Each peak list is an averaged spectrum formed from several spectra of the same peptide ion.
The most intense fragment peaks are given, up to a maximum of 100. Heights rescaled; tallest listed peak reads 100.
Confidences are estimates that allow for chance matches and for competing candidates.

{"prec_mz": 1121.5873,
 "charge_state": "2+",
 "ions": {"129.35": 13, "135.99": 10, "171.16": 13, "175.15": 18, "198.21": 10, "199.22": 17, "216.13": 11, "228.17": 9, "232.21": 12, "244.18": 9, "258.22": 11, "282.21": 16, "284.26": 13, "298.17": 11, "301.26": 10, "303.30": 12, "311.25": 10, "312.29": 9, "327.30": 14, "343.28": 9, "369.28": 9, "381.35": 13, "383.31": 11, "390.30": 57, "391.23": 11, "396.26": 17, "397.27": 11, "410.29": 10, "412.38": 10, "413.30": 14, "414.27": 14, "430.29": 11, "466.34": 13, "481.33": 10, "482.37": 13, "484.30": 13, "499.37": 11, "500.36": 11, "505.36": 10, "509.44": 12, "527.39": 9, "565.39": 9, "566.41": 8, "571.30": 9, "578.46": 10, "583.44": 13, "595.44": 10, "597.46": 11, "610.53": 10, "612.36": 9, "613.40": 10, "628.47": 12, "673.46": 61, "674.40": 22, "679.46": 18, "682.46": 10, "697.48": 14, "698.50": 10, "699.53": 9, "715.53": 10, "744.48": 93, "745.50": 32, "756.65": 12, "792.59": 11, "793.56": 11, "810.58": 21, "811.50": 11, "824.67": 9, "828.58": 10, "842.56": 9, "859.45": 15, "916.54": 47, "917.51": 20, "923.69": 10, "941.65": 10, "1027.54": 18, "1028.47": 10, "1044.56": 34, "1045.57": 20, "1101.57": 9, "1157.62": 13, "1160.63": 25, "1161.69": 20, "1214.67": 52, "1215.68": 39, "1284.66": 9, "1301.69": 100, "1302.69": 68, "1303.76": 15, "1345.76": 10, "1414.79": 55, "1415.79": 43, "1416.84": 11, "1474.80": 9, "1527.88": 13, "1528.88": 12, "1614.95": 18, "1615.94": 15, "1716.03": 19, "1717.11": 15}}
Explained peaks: 175.15 [y1 +R], 232.21 [y2 +G], 303.30 [y3 +A], 390.30 [y4 +S], 505.36 [y5 +D], 673.46 [y7 +PA], 744.48 [y8 +A], 859.45 [y9 +D], 916.54 [y10 +G], 1044.56 [y11 +Q], 1157.62 [y12 +L], 1214.67 [y13 +G], 1301.69 [y14 +S], 1414.79 [y15 +I], 1527.88 [y16 +L], 1614.95 [y17 +S], 1716.03 [y18 +T], 199.22 [b2 +VV], 327.30 [b3 +Q], 414.27 [b4 +S], 527.39 [b5 +L], 628.47 [b6 +T], 715.53 [b7 +S], 828.58 [b8 +L], 941.65 [b9 +I], 1027.54 [y11-NH3], 1284.66 [y14-NH3], 396.26 [b4-H2O], 509.44 [b5-H2O], 610.53 [b6-H2O], 697.48 [b7-H2O], 810.58 [b8-H2O], 923.69 [b9-H2O], 171.16 [a2], 499.37 [a5], 391.23 [y4 isotope], 674.40 [y7 isotope], 745.50 [y8 isotope], 917.51 [y10 isotope], 1028.47 [y11-NH3 isotope], 1045.57 [y11 isotope], 1215.68 [y13 isotope], 1302.69 [y14 isotope], 1415.79 [y15 isotope], 1528.88 [y16 isotope], 1615.94 [y17 isotope], 1717.11 [y18 isotope]
Best match: VVQSLTSLISGLQGDAPADSAGR - high
Mods: none; Elemental formula: C94H160N28O35; Share of listed intensity explained: 66%; Cleavages seen: 20 of 22; Residues whose order the peaks leave open: P17-A18

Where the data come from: In terms of species, the sample is from Zea mays. The spectra were recorded with HCD fragmentation. The fragment scans are low resolution (about ±0.5 m/z).